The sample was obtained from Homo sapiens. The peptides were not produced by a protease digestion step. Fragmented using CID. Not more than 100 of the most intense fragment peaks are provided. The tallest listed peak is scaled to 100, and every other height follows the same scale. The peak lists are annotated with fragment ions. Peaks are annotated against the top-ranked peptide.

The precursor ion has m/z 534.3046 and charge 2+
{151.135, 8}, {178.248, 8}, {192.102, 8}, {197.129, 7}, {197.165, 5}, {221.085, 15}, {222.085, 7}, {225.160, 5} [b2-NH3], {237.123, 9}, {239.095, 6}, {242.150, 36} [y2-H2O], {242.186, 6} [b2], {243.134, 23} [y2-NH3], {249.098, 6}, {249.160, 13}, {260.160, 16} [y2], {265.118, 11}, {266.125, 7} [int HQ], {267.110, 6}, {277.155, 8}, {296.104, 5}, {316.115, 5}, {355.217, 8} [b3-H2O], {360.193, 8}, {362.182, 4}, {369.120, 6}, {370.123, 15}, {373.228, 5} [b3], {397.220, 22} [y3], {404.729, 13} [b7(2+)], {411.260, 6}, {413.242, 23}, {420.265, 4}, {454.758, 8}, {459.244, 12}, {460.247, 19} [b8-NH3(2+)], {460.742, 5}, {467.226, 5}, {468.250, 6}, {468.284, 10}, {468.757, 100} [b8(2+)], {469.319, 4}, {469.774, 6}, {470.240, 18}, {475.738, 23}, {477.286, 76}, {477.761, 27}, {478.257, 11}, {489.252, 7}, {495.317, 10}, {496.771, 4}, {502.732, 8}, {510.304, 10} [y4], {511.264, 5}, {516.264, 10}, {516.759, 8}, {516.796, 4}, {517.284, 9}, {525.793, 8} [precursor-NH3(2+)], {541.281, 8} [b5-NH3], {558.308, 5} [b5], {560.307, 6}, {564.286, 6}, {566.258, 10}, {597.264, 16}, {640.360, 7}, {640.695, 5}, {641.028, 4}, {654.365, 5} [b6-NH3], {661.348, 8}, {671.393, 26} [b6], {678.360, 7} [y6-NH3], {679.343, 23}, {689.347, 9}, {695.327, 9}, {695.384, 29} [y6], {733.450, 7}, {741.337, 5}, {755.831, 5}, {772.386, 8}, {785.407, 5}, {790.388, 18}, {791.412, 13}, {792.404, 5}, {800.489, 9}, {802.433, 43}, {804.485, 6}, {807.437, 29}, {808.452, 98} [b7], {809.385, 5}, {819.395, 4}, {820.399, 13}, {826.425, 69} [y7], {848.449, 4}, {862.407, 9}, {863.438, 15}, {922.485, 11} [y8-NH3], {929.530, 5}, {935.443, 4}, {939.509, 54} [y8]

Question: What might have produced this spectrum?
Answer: KLMGQIHQL - very strong

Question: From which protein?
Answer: Golgin subfamily A member 5 (GOLGA5, Q8TBA6), residues 484 to 492.